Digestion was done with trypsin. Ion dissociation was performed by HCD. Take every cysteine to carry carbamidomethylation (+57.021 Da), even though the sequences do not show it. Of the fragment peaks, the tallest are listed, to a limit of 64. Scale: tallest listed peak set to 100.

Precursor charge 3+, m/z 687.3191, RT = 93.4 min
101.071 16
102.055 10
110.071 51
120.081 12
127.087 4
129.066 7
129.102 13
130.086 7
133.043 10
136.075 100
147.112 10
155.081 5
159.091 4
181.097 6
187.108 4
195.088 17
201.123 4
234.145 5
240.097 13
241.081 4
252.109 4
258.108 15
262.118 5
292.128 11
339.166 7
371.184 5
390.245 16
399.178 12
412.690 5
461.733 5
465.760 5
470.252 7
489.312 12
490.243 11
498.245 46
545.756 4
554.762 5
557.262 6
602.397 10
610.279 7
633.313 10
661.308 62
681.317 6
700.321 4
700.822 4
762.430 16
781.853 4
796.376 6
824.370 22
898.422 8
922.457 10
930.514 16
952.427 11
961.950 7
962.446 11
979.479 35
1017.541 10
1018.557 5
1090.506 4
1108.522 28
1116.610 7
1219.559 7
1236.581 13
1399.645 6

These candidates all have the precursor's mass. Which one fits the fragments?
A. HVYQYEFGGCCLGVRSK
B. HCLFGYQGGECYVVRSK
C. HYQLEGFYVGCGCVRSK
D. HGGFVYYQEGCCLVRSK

Answer D: HGGFVYYQEGCCLVRSK. Looking at matched b and y ions, we get 7 for A, 5 for B, 5 for C and 25 for D.

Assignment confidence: 99%
Matched peaks: y1 147.112; y2 234.145; y3 390.245; y4 489.312; y5 602.397; y6 762.430; y7 922.457; y7 2+ 461.733; y8 979.479; y8 2+ 490.243; y9 1108.522; y9 2+ 554.762; y10 1236.581; y11 1399.645; y11 2+ 700.321; y12 2+ 781.853; y16 2+ 961.950; b2 195.088; b3 252.109; b4 399.178; b5 498.245; b6 661.308; b7 824.370; b7 2+ 412.690; b8 952.427; y1-H2O 129.102; y1-NH3 130.086; y8-NH3 962.446; y9-H2O 1090.506; y9-H2O 2+ 545.756; y10-NH3 1219.559; y10-NH3 2+ 610.279; a4 371.184; a5 470.252; a6 633.313; a7 796.376; prec-H2O 3+ 681.317; internal QE-H2O 240.097; internal QE 258.108; internal GGF 262.118; internal YQ 292.128; immonium Q 101.071; immonium E 102.055; immonium H 110.071; immonium F 120.081; immonium C(cam) 133.043; immonium Y 136.075; y11 2+ 13C 700.822